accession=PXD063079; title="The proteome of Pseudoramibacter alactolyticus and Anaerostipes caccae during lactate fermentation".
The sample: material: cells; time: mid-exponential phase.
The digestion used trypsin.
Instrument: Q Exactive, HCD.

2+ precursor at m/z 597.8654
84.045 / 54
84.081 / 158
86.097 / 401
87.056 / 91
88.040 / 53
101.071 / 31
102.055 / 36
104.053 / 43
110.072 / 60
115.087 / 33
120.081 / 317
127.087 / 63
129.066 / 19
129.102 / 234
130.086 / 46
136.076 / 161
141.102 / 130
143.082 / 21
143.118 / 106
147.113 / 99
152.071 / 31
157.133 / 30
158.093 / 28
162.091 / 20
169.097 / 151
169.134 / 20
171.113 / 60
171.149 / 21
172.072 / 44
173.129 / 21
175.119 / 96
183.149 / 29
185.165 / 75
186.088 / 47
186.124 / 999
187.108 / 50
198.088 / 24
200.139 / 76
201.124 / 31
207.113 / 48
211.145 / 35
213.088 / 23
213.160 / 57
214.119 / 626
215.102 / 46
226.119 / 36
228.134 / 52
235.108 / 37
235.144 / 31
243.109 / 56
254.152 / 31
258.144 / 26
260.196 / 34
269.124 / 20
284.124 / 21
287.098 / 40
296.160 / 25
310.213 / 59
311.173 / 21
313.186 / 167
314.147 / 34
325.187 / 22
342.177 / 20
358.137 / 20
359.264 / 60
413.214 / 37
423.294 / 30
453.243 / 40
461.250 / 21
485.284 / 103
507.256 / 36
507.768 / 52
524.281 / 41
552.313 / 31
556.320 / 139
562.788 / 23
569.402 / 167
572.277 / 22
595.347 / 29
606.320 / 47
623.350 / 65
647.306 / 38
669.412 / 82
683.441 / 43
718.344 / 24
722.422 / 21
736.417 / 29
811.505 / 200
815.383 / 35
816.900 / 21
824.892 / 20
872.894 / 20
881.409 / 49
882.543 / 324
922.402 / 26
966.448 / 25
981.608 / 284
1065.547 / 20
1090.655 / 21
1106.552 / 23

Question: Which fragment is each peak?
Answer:
| m/z | ion |
|---|---|
| 147.113 | y1 +K |
| 260.196 | y2 +L |
| 359.264 | y3 +V |
| 569.402 | y5 +PI |
| 683.441 | y6 +N |
| 811.505 | y8 +GA |
| 882.543 | y9 +A |
| 981.608 | y10 +V |
| 214.119 | b2 +NV |
| 313.186 | b3 +V |
| 129.102 | y1-18 |
| 130.086 | y1-17 |
| 296.160 | b3-17 |
| 87.056 | a1 |
| 186.124 | a2 |
| 101.071 | int. AG-28 |
| 129.066 | int. AG |
| 143.118 | int. VA-28 |
| 158.093 | int. AN-28 |
| 171.113 | int. VA |
| 183.149 | int. PI-28 |
| 185.165 | int. IV-28 |
| 186.088 | int. AN |
| 211.145 | int. PI |
| 213.160 | int. IV |
| 228.134 | int. VAG |
| 243.109 | int. GAN |
| 310.213 | int. PIV |
| 314.147 | int. AGAN |
| 325.187 | int. NPI |
| 423.294 | int. PIVL |
| 84.081 | imm(K-17) |
| 86.097 | imm(L/I) |

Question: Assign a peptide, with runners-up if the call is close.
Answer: NVVAGANPIVLK, confident, 99%

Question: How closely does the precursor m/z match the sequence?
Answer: Calculated m/z: 597.8639; error: +2.5 ppm.

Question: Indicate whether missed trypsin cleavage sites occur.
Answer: Zero missed sites.

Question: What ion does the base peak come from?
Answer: Identity of m/z 186.124: a2 - the first 2 residues (NV), charge 1+, minus CO.